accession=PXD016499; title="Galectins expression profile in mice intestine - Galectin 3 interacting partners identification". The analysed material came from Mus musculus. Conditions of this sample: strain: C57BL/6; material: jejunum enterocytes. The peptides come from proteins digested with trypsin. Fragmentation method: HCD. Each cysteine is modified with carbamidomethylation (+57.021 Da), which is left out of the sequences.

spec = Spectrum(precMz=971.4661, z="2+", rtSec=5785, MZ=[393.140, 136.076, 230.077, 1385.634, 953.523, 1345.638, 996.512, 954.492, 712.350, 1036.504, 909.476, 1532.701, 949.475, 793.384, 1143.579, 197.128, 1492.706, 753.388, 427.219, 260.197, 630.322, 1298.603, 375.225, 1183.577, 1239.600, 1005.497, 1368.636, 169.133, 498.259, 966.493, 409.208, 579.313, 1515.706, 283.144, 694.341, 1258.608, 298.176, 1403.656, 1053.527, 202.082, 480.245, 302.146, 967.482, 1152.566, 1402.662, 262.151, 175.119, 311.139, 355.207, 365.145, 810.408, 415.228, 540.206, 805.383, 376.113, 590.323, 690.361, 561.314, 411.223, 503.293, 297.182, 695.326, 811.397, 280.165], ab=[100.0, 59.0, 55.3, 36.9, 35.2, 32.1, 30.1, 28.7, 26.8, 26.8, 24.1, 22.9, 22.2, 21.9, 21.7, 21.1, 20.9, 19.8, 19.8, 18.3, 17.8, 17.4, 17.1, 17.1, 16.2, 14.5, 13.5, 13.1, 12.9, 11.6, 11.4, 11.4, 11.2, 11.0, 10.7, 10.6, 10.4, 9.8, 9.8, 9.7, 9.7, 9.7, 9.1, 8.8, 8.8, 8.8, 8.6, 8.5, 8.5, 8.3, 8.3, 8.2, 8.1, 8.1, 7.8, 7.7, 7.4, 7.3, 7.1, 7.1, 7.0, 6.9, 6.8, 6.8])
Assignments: a2 169.13 | b2 197.13 | b3-H2O 280.17 | b3 298.18 | y3 355.21 | b4-H2O 409.21 | b4 427.22 | y6 690.36 | y7 805.38 | y9 1005.50 | y10 1152.57 | y11 1239.60 | y12 1368.64 | y13 1515.71
Rank 1: [+26.0157]-VATEFESFSLDSTFHAK (80%)
Precursor neutral mass: 1940.918 Da